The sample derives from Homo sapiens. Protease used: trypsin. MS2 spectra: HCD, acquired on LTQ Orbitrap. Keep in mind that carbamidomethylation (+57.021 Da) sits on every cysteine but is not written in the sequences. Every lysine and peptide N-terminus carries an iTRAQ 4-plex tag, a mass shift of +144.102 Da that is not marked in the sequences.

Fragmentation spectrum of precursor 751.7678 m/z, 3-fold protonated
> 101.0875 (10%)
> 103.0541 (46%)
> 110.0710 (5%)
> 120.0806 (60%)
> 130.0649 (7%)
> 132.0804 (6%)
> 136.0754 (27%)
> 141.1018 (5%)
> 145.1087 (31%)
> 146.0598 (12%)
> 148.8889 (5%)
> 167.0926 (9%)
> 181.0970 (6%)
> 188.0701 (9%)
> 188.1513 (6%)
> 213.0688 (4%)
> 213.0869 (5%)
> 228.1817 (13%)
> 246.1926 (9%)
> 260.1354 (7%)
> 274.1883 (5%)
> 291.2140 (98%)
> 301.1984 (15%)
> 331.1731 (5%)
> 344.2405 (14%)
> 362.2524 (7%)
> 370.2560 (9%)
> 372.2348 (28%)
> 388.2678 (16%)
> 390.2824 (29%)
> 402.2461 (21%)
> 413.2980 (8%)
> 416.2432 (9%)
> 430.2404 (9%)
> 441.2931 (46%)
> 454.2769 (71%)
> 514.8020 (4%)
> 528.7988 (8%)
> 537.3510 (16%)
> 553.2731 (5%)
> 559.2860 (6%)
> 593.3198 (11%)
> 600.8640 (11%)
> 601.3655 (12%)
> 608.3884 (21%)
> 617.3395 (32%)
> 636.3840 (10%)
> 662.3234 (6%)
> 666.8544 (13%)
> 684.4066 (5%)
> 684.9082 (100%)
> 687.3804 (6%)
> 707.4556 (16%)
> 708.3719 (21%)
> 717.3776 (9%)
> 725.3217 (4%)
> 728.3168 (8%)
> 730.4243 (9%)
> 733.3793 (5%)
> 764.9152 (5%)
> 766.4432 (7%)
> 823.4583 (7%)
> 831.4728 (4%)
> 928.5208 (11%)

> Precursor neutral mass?
2252.282 Da; that is (m/z − 1.00728) times 3.

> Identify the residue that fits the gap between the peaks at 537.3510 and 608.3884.
They sit 71.0374 apart, and that matches alanine (A) (residue mass 71.0371).

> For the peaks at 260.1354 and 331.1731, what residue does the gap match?
The observed gap, 71.0377, agrees with the residue mass of alanine (A), 71.0371.

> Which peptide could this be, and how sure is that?
DAVEKPQEFTIVAFVK (99%)

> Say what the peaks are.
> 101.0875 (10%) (unassigned)
> 103.0541 (46%) (unassigned)
> 110.0710 (5%) (unassigned)
> 120.0806 (60%) (imm. F)
> 130.0649 (7%) (unassigned)
> 132.0804 (6%) (unassigned)
> 136.0754 (27%) (unassigned)
> 141.1018 (5%) (unassigned)
> 145.1087 (31%) (whole tag)
> 146.0598 (12%) (unassigned)
> 148.8889 (5%) (unassigned)
> 167.0926 (9%) (unassigned)
> 181.0970 (6%) (unassigned)
> 188.0701 (9%) (unassigned)
> 188.1513 (6%) (unassigned)
> 213.0688 (4%) (unassigned)
> 213.0869 (5%) (unassigned)
> 228.1817 (13%) (unassigned)
> 246.1926 (9%) (unassigned)
> 260.1354 (7%) (b(1))
> 274.1883 (5%) (y(1)-NH3)
> 291.2140 (98%) (y(1))
> 301.1984 (15%) (unassigned)
> 331.1731 (5%) (b(2))
> 344.2405 (14%) (unassigned)
> 362.2524 (7%) (unassigned)
> 370.2560 (9%) (unassigned)
> 372.2348 (28%) (unassigned)
> 388.2678 (16%) (unassigned)
> 390.2824 (29%) (y(2))
> 402.2461 (21%) (a(3))
> 413.2980 (8%) (unassigned)
> 416.2432 (9%) (b(5)^2+)
> 430.2404 (9%) (b(3))
> 441.2931 (46%) (unassigned)
> 454.2769 (71%) (unassigned)
> 514.8020 (4%) (unassigned)
> 528.7988 (8%) (b(7)^2+)
> 537.3510 (16%) (y(3))
> 553.2731 (5%) (unassigned)
> 559.2860 (6%) (b(4))
> 593.3198 (11%) (b(8)^2+)
> 600.8640 (11%) (unassigned)
> 601.3655 (12%) (unassigned)
> 608.3884 (21%) (y(4))
> 617.3395 (32%) (unassigned)
> 636.3840 (10%) (unassigned)
> 662.3234 (6%) (unassigned)
> 666.8544 (13%) (b(9)^2+)
> 684.4066 (5%) (unassigned)
> 684.9082 (100%) (unassigned)
> 687.3804 (6%) (unassigned)
> 707.4556 (16%) (y(5))
> 708.3719 (21%) (b(10)-H2O^2+)
> 717.3776 (9%) (b(10)^2+)
> 725.3217 (4%) (unassigned)
> 728.3168 (8%) (unassigned)
> 730.4243 (9%) (unassigned)
> 733.3793 (5%) (unassigned)
> 764.9152 (5%) (b(11)-H2O^2+)
> 766.4432 (7%) (unassigned)
> 823.4583 (7%) (b(12)^2+)
> 831.4728 (4%) (b(5))
> 928.5208 (11%) (unassigned)

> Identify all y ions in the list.
y1, y2, y3, y4 and y5.

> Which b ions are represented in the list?
b1, b2, b3, b4, b5, b7, b8, b9, b10 and b12.

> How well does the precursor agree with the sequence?
The error is +1.5 ppm relative to the theoretical m/z of 751.7667.

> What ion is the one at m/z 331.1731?
The peak at m/z 331.1731 is b(2): the first 2 residues (DA), charge 1+.